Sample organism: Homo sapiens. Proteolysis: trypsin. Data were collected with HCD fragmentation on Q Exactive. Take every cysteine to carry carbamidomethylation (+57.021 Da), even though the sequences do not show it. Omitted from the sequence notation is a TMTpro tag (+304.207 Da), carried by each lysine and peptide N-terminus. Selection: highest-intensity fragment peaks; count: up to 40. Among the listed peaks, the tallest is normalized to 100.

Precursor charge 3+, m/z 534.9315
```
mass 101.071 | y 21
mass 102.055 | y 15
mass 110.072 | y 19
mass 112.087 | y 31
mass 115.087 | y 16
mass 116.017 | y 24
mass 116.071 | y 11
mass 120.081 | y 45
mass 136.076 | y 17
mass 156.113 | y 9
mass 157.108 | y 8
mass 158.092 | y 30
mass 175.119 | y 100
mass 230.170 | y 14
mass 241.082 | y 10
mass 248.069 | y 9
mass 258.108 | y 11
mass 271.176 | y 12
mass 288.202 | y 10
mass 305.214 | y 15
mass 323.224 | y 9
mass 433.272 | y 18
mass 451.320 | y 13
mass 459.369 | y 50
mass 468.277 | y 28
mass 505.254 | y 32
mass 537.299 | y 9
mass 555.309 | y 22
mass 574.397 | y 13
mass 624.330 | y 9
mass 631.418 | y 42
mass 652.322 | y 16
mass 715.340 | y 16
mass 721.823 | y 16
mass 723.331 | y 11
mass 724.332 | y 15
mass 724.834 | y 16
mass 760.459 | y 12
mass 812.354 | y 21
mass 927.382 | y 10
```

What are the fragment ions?
101.071 -> imm(Q), 112.087 -> imm(R-NH3), 120.081 -> imm(F), 157.108 -> y1-H2O, 158.092 -> y1-NH3, 175.119 -> y1, 271.176 -> y2-NH3, 288.202 -> y2, 305.214 -> intact tag, 433.272 -> b1, 505.254 -> y4, 652.322 -> y5, 812.354 -> y6, 927.382 -> y7

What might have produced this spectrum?
QSRDCFGCLR - 99%